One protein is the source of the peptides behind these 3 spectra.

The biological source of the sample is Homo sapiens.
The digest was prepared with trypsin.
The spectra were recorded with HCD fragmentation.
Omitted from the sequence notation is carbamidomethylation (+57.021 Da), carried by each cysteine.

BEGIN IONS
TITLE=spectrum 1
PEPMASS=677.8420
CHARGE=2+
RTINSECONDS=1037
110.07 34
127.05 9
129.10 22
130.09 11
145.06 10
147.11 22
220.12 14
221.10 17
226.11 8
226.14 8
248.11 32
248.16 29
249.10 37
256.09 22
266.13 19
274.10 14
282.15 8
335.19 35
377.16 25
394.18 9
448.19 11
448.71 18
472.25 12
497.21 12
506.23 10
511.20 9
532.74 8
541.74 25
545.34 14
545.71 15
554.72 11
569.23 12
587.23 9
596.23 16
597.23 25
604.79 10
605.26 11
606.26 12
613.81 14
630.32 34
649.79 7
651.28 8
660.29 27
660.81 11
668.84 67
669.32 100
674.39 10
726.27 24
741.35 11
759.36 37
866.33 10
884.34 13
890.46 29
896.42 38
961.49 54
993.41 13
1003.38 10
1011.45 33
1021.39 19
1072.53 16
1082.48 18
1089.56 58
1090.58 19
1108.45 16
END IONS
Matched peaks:
147.11 y1 +K
545.34 y4 +IRE
674.39 y5 +E
890.46 y7 +SE
961.49 y8 +A
1089.56 y9 +Q
613.81 y10++ +H
266.13 b2 +QH
394.18 b3 +Q
604.79 b10++
129.10 y1-H2O
130.09 y1-NH3
472.25 y8-H2O++
1072.53 y9-NH3
248.11 b2-H2O
249.10 b2-NH3
377.16 b3-NH3
448.19 b4-NH3
668.84 precursor-H2O++
669.32 precursor-NH3++
110.07 immonium H
Peptide matches:
  QHQASEEIREK, probability 0.99

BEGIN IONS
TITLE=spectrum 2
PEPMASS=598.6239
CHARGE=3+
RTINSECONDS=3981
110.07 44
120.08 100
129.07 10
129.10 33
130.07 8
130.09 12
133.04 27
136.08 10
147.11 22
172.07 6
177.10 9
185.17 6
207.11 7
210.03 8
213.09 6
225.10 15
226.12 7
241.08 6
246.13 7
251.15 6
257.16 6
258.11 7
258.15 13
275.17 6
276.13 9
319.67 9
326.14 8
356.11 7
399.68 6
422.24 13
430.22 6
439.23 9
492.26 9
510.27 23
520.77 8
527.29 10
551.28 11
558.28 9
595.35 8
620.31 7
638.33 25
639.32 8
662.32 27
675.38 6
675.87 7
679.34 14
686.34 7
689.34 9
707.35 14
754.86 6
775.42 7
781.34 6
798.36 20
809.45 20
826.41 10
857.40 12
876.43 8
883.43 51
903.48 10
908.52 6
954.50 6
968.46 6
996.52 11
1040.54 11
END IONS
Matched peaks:
147.11 y1 +K
275.17 y2 +Q
422.24 y3 +F
551.28 y4 +E
679.34 y5 +Q
826.41 y6 +F
883.43 y7 +G
996.52 y8 +L
225.10 b2 +SH
326.14 b3 +T
439.23 b4 +L
510.27 b5 +A
638.33 b6 +Q
319.67 b6++
798.36 b7 +C
399.68 b7++
968.46 b9 +LG
129.10 y1-H2O
130.09 y1-NH3
257.16 y2-H2O
258.15 y2-NH3
662.32 y5-NH3
492.26 b5-H2O
781.34 b7-NH3
276.13 int FQ
110.07 immonium H
120.08 immonium F
133.04 immonium C(cam)
Peptide matches:
  SHTLAQCLGFQEFQK, probability 0.99

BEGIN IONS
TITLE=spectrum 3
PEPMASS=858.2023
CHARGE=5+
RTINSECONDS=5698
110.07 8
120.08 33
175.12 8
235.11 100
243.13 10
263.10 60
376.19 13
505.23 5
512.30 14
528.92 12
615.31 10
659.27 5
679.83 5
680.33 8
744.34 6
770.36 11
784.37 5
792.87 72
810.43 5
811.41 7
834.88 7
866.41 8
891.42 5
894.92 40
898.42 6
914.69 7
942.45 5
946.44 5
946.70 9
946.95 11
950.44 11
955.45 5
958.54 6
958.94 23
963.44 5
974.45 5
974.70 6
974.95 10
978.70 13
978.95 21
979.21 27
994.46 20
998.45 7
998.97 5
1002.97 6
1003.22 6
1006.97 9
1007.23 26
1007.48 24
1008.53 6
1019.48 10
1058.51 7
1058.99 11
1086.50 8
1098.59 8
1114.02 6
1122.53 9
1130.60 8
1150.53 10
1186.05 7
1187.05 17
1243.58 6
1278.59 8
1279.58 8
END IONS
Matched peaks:
175.12 y1 +R
512.30 y4 +VTH
811.41 y7 +SPD
615.31 y10++ +FRD
679.83 y11++ +E
744.34 y12++ +E
792.87 y13++ +P
528.92 y13+++
866.41 y14++ +F
894.92 y15++ +G
958.94 y16++ +Q
994.46 y17++ +A
1058.51 y18++ +Q
1122.53 y19++ +Q
1187.05 y20++ +E
1243.58 y21++ +L
263.10 b2 +DF
376.19 b3 +L
505.23 b4 +E
1086.50 b18++
1150.53 b19++ +Q
1186.05 b20++ +A
1278.59 b22++ +QG
784.37 y13-NH3++
950.44 y16-NH3++
1114.02 y19-NH3++
235.11 a2
243.13 int LE
110.07 immonium H
120.08 immonium F
680.33 y11++ 13C
Peptide matches:
  DFLEELEESRGVMEHLEQQAQGFPEEFRDSPDVTHR, probability 0.99

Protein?
Spectrin beta chain, erythrocytic (SPTB, P11277).